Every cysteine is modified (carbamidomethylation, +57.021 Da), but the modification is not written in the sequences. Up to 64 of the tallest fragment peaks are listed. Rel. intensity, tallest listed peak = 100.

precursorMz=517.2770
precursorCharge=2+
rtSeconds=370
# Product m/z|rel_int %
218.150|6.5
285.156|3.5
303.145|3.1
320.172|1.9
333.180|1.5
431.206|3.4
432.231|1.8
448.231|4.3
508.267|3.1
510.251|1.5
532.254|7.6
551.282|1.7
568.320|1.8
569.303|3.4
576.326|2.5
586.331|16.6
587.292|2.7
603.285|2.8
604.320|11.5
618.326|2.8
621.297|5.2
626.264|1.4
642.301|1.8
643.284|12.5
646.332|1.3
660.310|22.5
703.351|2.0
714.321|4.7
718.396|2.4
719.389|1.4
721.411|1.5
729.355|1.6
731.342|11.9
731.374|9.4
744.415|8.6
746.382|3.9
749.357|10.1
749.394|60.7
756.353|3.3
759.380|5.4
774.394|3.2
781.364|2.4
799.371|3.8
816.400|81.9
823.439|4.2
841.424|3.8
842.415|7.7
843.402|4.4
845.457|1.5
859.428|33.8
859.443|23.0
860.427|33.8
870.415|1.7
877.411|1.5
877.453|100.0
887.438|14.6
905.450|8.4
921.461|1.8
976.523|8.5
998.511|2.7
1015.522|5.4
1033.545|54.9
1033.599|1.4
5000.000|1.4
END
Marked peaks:
m/z 218.150: y2 +AK
m/z 333.180: y3 +D
m/z 586.331: y5 +RP
m/z 749.394: y6 +Y
m/z 877.453: y7 +Q
m/z 976.523: y8 +V
m/z 285.156: b3 +GVQ
m/z 604.320: b5 +YR
m/z 816.400: b7 +PD
m/z 887.438: b8 +A
m/z 568.320: y5-H2O
m/z 569.303: y5-NH3
m/z 859.443: y7-H2O
m/z 860.427: y7-NH3
m/z 587.292: b5-NH3
m/z 799.371: b7-NH3
m/z 870.415: b8-NH3
m/z 576.326: a5
m/z 508.267: p-H2O^2
m/z 1033.545: p
m/z 320.172: internal-YR
m/z 448.231: internal-QYR
m/z 532.254: internal-YRPD
Proposed peptide: GVQYRPDAK, probability 99%
Error: +4.1 ppm
Matched intensity: 68%
Bond coverage: 8 of 8
Order not shown by the fragments: none

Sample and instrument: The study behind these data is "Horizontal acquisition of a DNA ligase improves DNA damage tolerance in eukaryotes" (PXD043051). The sample was obtained from Adineta vaga. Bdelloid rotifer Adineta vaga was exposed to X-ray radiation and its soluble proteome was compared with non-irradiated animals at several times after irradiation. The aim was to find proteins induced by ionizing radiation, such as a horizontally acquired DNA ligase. Conditions of this sample: material: whole animal soluble protein extract. The protein sample was treated with trypsin for digestion. Acquired on timsTOF Pro.